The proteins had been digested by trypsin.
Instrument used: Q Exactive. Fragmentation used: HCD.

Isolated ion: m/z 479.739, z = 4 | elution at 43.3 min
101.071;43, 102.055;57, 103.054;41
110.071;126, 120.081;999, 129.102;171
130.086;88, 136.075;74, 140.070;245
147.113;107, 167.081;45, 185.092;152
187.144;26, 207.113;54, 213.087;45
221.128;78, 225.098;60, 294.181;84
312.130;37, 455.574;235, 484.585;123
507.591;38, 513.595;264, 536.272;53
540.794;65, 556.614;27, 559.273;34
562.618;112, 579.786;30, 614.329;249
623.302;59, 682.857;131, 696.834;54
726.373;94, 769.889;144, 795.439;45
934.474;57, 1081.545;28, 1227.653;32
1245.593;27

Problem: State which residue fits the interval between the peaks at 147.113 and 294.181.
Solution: The gap equals 147.068 and corresponds to phenylalanine (F), which has a residue mass of 147.068.

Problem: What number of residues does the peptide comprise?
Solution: It has 15 residues.

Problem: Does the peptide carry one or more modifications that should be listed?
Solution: No, none.

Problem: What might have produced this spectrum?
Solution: ETFSSHFERPYLQFK
Confidence in the match: firm, 99%
Other contenders: n/a

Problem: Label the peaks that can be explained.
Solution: {"immonium F": 120.081, "y12+++": 513.595, "y9++": 614.329, "y10+++": 455.574, "y1-H2O": 129.102, "y12++": 769.889, "y10++": 682.857, "immonium H": 110.071, "y11+++": 484.585, "y13+++": 562.618, "y1": 147.113, "y11++": 726.373, "y1-NH3": 130.086, "y2": 294.181, "immonium Y": 136.075, "y8++": 540.794, "int. SH": 225.098, "a1": 102.055, "b2-H2O": 213.087, "y6": 795.439, "immonium Q": 101.071, "int. SSH": 312.130, "y9": 1227.653}

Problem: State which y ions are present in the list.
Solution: y1, y2, y6, y8, y9, y10, y11, y12 and y13.

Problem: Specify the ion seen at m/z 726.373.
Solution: mz=726.373; ion=y11++; description=the last 11 residues (SHFERPYLQFK), charge 2+